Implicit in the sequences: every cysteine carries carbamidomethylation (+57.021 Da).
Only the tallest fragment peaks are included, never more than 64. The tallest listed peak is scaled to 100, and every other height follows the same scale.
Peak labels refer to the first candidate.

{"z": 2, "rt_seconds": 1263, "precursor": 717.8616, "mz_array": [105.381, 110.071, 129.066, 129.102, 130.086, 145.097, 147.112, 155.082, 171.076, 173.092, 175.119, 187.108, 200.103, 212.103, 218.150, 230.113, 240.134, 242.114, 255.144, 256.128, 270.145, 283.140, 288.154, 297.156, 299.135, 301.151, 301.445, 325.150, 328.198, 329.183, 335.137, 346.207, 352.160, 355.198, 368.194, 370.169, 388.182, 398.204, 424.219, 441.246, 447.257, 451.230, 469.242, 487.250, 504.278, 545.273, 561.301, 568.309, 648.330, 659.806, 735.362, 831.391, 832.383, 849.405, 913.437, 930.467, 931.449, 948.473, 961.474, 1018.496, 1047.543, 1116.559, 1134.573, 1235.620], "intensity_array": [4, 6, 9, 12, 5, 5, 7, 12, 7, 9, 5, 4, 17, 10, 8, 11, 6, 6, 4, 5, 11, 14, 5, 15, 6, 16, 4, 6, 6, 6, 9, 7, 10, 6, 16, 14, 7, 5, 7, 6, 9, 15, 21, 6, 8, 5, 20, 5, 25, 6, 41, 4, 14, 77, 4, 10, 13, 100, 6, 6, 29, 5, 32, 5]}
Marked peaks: 948.47 y10; 849.41 y9; 735.36 y8; 1134.57 y12; 1047.54 y11; 648.33 y7; 469.24 b6-H2O; 561.30 y6; 200.10 b3; 301.15 b4; 283.14 b4-H2O; 370.17 b5-H2O; 832.38 y9-NH3; 931.45 b11; 155.08 internal AT-H2O; 129.10 y1-H2O; 270.15 internal TSV-H2O; 230.11 internal TQ; 212.10 internal TQ-H2O; 930.47 y10-H2O; 447.26 y4; 129.07 b2; 173.09 internal AT; 218.15 y2; 504.28 y5; 388.18 b5; 346.21 y3; 147.11 y1; 329.18 y3-NH3; 487.25 b6; 328.20 y3-H2O; 1235.62 y13; 130.09 y1-NH3; 1116.56 y12-H2O; 288.15 internal TSV; 145.10 internal AT-CO; 568.31 b7-H2O; 187.11 internal SV; 831.39 y9-H2O; 913.44 b11-H2O
Proposed peptide: AGATSVVNSSGGTQAK (prob. 0.99)
Elemental formula: C57H99N19O24 | Calculated mass: 1433.7110 Da | Matched intensity: 78% | Bond coverage: 14 of 15 | Measured neutral mass: 1433.709 Da

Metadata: The sample was prepared from Sus scrofa domesticus. The peptides come from proteins digested with trypsin. Fragment spectra were generated by HCD and measured on Q Exactive HF.